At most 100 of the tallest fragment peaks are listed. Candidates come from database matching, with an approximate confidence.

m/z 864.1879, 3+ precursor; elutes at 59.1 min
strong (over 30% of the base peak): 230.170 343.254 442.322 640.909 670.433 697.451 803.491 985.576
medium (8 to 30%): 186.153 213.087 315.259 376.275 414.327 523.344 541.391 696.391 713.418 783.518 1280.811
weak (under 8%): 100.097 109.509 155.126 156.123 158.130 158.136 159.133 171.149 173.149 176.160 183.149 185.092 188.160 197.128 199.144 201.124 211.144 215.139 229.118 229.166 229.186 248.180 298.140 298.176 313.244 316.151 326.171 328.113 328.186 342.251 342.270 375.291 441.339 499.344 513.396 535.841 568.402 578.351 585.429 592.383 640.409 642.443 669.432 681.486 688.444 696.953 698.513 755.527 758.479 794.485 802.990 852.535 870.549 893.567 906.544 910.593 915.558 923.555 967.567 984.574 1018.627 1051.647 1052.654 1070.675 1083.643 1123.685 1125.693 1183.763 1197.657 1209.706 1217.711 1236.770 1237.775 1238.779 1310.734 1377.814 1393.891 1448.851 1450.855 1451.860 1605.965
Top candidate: [+229.1629]-LVVEISDPDLPLK[+229.1629]W[+3.9949]FK[+229.1629]
Confidence: 90%
Modifications: a TMT 6/10/11-plex tag on the N-terminus, a TMT 6/10/11-plex tag on K13, oxidation to kynurenine on W14 and a TMT 6/10/11-plex tag on K16; Chemical formula: C115[13C]12H203N22[15N]3O31; Theoretical neutral mass: 2589.5390 Da; Backbone bonds with an ion: 14 of 15; Protein: Myosin-binding protein C, fast-type (Mybpc2, Q5XKE0); Position in protein: 271-286
Peak annotations:
m/z 376.28: y1+
m/z 523.34: y2+
m/z 713.42: y3+
m/z 1070.68: y4+
m/z 535.84: y4++
m/z 1183.76: y5+
m/z 592.38: y5++
m/z 1280.81: y6+
m/z 640.91: y6++
m/z 1393.89: y7+
m/z 697.45: y7++
m/z 1605.97: y9+
m/z 803.49: y9++
m/z 343.25: b1+
m/z 442.32: b2+
m/z 541.39: b3+
m/z 670.43: b4+
m/z 783.52: b5+
m/z 870.55: b6+
m/z 985.58: b7+
m/z 1197.66: b9+
m/z 1310.73: b10+
m/z 696.39: y3-NH3+
m/z 794.49: y9-H2O++
m/z 852.54: b6-H2O+
m/z 967.57: b7-H2O+
m/z 315.26: a1+
m/z 414.33: a2+
m/z 513.40: a3+
m/z 755.53: a5+
m/z 171.15: internal-VV-CO
m/z 183.15: internal-LP-CO
m/z 185.09: internal-DP-CO
m/z 199.14: internal-VV
m/z 201.12: internal-IS
m/z 211.14: internal-LP
m/z 213.09: internal-DP
m/z 229.12: internal-VE
m/z 298.14: internal-ISD-H2O
m/z 316.15: internal-ISD
m/z 326.17: internal-PDL
m/z 328.11: internal-DPD
m/z 328.19: internal-VVE
m/z 568.40: internal-PLK[+229.1629]
m/z 681.49: internal-LPLK[+229.1629]
m/z 758.48: internal-PLK[+229.1629]W[+3.9949]
m/z 893.57: internal-PDLPLK[+229.1629]
m/z 230.17: cleaved tag

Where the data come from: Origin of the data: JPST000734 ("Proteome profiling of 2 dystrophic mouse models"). The sample material stems from Mus musculus. Sample details: strain: C57BL/6 background; material: tibialis anterior muscle; health: mixed: healthy and Duchenne muscular dystrophy models; multiplexed genotypes: wild type, mdx, mdx52 (3 mice each); fraction: IEF fraction 58. Peptides were generated by digestion with trypsin. Peptides were fragmented with HCD and the spectra were recorded on Q Exactive.